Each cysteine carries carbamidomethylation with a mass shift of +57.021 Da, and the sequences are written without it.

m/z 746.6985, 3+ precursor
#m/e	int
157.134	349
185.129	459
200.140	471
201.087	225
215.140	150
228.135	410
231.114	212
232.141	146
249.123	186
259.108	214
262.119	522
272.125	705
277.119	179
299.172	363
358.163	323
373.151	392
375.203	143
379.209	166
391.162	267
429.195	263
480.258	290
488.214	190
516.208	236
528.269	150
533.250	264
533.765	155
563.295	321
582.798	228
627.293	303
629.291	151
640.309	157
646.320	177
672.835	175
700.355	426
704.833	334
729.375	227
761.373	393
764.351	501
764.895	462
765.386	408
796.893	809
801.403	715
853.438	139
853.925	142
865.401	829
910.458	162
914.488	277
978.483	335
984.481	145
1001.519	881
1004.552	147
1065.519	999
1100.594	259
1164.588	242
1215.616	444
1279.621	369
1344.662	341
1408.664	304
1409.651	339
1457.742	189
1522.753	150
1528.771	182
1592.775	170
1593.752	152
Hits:
1. AAEFNIALEDVSITHM(ox)TFGR, 99%
Modified residues: oxidation on M16
Molecular formula: C98H152N26O32S
Calculated monoisotopic mass: 2237.0787 Da
Error: -2.2 ppm
Taxon: Gibberella zeae
Observed mass: 2237.074 Da
Order taken from the database: A1-E3, G19-R20
Annotation: 157.134 (IA-CO internal); 185.129 (IA internal); 200.140 (NI-CO internal); 201.087 (AE internal); 215.140 (IT internal); 228.135 (NI internal); 231.114 (TF-H2O internal); 232.141 (y2+); 249.123 (TF internal); 259.108 (EF-H2O internal); 262.119 (FN internal); 272.125 (b3+); 277.119 (EF internal); 299.172 (NIA internal); 358.163 (LED internal); 373.151 (EFN-H2O internal); 375.203 (FNI internal); 379.209 (y3+); 391.162 (EFN internal); 480.258 (y4+); 516.208 (b5-NH3+); 563.295 (y5-CH4SO+); 582.798 (y10++); 627.293 (y5+); 629.291 (b6-NH3+); 640.309 (y11++); 646.320 (b6+); 672.835 (y12-CH4SO++); 700.355 (y6-CH4SO+); 704.833 (y12++); 729.375 (y13-CH4SO++); 761.373 (y13++); 764.351 (y6+); 764.895 (y14-CH4SO++); 796.893 (y14++); 801.403 (y7-CH4SO+); 853.438 (y15++); 865.401 (y7+); 910.458 (y16++); 914.488 (y8-CH4SO+); 978.483 (y8+); 1001.519 (y9-CH4SO+); 1065.519 (y9+); 1100.594 (y10-CH4SO+); 1164.588 (y10+); 1215.616 (y11-CH4SO+); 1279.621 (y11+); 1344.662 (y12-CH4SO+); 1408.664 (y12+); 1457.742 (y13-CH4SO+); 1528.771 (y14-CH4SO+); 1592.775 (y14+)

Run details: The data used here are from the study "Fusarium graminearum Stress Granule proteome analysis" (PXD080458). Source organism: Fusarium graminearum. Conditions of this sample: extract: stress granule-enriched fraction. The proteins underwent trypsin digestion. Acquired on Q Exactive.